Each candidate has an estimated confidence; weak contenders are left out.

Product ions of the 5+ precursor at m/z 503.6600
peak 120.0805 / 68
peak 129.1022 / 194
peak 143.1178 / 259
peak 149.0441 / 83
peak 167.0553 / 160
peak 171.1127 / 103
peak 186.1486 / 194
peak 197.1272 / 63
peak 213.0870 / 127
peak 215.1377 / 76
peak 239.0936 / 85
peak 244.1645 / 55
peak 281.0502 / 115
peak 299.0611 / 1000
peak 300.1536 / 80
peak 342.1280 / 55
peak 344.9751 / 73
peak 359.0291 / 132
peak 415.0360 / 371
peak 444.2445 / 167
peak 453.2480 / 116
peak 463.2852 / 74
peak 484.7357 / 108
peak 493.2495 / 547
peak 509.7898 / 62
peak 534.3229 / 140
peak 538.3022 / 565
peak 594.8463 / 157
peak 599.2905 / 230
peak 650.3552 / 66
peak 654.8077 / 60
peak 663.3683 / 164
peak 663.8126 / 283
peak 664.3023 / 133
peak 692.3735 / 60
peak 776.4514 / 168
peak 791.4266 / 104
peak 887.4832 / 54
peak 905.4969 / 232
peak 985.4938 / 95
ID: KAVKEEGQDPDEIGIELEATSKK [0.90]
Molecular formula: C107H180N28O41 | Monoisotopic mass: 2513.2861 Da | Mass error: -8.9 ppm | Matched intensity: 60% | Neutral mass: 2513.264 Da | Stretches of unproven order: K1-D9, P10-D11, T20-K23
Marked peaks: 129.1022: y(1)-H2O | 143.1178: internal AV-CO | 171.1127: internal AV | 213.0870: internal DP | 300.1536: internal EIG | 342.1280: internal PDE | 444.2445: y(8)-H2O 2+ | 453.2480: y(8) 2+ | 463.2852: y(4) | 484.7357: b(9)-NH3 2+ | 493.2495: b(9) 2+ | 509.7898: y(9) 2+ | 534.3229: y(5) | 538.3022: y(10) 2+ | 594.8463: y(11) 2+ | 599.2905: b(11) 2+ | 650.3552: y(12)-H2O 2+ | 654.8077: b(12)-H2O 2+ | 663.3683: y(6) | 663.8126: b(12) 2+ | 776.4514: y(7) | 887.4832: y(8)-H2O | 905.4969: y(8) | 985.4938: b(9)

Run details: Sample species: Homo sapiens. Proteolytic enzyme: trypsin. The method of fragmentation was HCD.